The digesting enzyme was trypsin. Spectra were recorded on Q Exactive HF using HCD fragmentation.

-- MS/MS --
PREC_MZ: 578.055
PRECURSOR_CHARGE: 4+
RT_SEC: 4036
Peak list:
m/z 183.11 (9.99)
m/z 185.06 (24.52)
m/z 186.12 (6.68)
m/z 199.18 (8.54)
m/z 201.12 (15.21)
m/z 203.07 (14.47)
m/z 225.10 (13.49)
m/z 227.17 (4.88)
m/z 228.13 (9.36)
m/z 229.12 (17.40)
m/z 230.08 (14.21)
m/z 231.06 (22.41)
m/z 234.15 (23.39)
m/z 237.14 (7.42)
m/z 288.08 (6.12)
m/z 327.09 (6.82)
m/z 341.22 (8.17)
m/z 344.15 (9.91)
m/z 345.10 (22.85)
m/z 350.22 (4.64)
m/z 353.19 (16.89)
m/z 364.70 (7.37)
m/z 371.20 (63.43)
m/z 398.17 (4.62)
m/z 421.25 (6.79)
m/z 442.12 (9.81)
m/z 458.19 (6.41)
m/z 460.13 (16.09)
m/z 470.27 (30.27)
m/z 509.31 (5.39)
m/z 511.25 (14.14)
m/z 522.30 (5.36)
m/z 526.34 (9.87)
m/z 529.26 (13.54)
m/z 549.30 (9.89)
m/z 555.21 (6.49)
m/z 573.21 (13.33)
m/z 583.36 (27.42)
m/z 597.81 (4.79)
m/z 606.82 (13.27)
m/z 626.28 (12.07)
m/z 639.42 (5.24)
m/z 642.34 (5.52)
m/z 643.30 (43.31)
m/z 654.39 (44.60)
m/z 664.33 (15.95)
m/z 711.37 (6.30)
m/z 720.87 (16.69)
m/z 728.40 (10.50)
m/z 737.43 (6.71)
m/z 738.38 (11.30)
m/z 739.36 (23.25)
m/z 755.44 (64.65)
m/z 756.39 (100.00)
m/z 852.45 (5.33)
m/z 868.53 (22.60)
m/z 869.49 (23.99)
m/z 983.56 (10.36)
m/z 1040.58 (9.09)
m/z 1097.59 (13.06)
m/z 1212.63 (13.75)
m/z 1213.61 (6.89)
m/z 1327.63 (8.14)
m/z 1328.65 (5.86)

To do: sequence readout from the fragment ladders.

Precursor: m/z 578.055; charge: 4+; neutral mass: 2308.191 Da.

The y ions, taken from the C-terminus, build up from water plus a proton (19.018):
y2 234.15: +215.13 = possibly K + S
y3 371.20: +137.05 = H
y4 470.27: +99.07 = V
y5 583.36: +113.09 = L/I
y6 654.39: +71.03 = A
y7 755.44: +101.05 = T
y8 868.53: +113.09 = L/I
y9 983.56: +115.03 = D
y10 1040.58: +57.02 = G
How far from the last y ion to MH+? 1268.62 = an open gap

b ladder (N-terminus first), start = proton (1.007):
b2 231.06: +230.05 = maybe D + D
b3 288.08: +57.02 = G
b5 529.26: +241.18 = possibly K + L/I
b6 643.30: +114.04 = N
b7 756.39: +113.09 = L/I
b8 869.49: +113.10 = L/I
b10 1097.59: +228.10 = possibly D + L/I, or E + V, or M + P, or N + N
b11 1212.63: +115.04 = D

From b 1212.63, y 1040.58 and the neutral mass: 57.00 = G

The steps fix [230.05]G[241.18]NLL[228.10]DGGDLTALVH[215.13], where a mass stands for residues that they leave open. Mass does not tell L from I, so L stands for either.

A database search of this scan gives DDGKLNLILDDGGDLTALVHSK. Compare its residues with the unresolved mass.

230.05 = DD (calculated 230.054)
241.18 = KL (calculated 241.179)
228.10 = LD (calculated 228.111)
215.13 = SK (calculated 215.127)
Total: 2308.191 Da calculated, 2308.191 Da from the precursor.

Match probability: 0.99
Fragment ions: int GK 186.12, int LI-CO 199.18, int LD-CO 201.12, a2 203.07, int HS 225.10, int LI 227.17, int LN 228.13, int LD 229.12, int DGG 230.08, b2 231.06, y2 234.15, int VH 237.14, b3 288.08, int LNL 341.22, int LDD 344.15, int DDGG 345.10, int LVH 350.22, y3-H2O 353.19, y3 371.20, b4-H2O 398.17, y4 470.27, b5-H2O 511.25, b5 529.26, b10++ 549.30, y5 583.36, b11-H2O++ 597.81, b11++ 606.82, b6-NH3 626.28, b6 643.30, y6 654.39, y13++ 664.33, y14++ 720.87, y7-H2O 737.43, b7-H2O 738.38, b7-NH3 739.36, y7 755.44, b7 756.39, b8-NH3 852.45, y8 868.53, b8 869.49, y9 983.56, y10 1040.58, b10 1097.59, b11 1212.63, y13 1327.63